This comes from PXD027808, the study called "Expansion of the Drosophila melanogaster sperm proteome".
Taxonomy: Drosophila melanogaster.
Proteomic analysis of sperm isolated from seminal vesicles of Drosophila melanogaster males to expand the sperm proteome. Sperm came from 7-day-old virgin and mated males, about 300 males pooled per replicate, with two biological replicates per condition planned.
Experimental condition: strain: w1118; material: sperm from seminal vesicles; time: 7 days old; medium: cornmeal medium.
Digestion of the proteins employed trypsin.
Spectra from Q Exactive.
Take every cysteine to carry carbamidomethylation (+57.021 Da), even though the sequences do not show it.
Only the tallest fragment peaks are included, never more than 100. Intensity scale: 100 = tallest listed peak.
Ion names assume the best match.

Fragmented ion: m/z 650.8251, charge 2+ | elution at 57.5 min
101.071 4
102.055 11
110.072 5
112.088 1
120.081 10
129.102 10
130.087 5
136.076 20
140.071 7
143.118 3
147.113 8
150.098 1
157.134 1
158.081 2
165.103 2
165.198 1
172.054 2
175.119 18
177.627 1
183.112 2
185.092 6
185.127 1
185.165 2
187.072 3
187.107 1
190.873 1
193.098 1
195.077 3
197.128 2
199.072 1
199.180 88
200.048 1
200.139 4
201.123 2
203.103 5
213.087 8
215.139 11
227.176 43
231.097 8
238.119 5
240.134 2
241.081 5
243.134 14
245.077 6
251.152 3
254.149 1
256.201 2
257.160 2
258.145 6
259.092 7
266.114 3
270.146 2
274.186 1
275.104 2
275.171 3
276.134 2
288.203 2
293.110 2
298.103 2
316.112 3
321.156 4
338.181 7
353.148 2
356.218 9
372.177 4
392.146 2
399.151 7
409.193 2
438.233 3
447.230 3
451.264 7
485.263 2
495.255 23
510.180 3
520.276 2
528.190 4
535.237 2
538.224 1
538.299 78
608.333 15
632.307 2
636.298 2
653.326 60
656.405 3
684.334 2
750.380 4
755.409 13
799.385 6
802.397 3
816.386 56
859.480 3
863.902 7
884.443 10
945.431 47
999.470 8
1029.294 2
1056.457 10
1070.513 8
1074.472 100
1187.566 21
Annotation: 175.119 [y1 +R]; 338.181 [y2 +Y]; 451.264 [y3 +I]; 538.299 [y4 +S]; 653.326 [y5 +N(+0.98)]; 816.386 [y6 +Y]; 945.431 [y7 +E]; 1074.472 [y8 +E]; 1187.566 [y9 +L]; 227.176 [b2 +IL]; 356.218 [b3 +E]; 485.263 [b4 +E]; 321.156 [y2-NH3]; 636.298 [y5-NH3]; 1056.457 [y8-H2O]; 199.180 [a2]; 183.112 [internal SI-H2O]; 201.123 [internal SI]; 215.139 [internal LE-CO]; 231.097 [internal EE-CO]; 241.081 [internal EE-H2O]; 243.134 [internal LE]; 259.092 [internal EE]; 372.177 [internal LEE]; 535.237 [internal LEEY]; 102.055 [immonium E]; 112.088 [immonium R-NH3]; 136.076 [immonium Y]
Top hit: ILEEYN(+0.98)SIYR (confidence 99%)
Elemental formula: C59H89N13O20
Share of listed intensity explained: 69%
Species: Drosophila melanogaster
Neutral mass: 1299.636 Da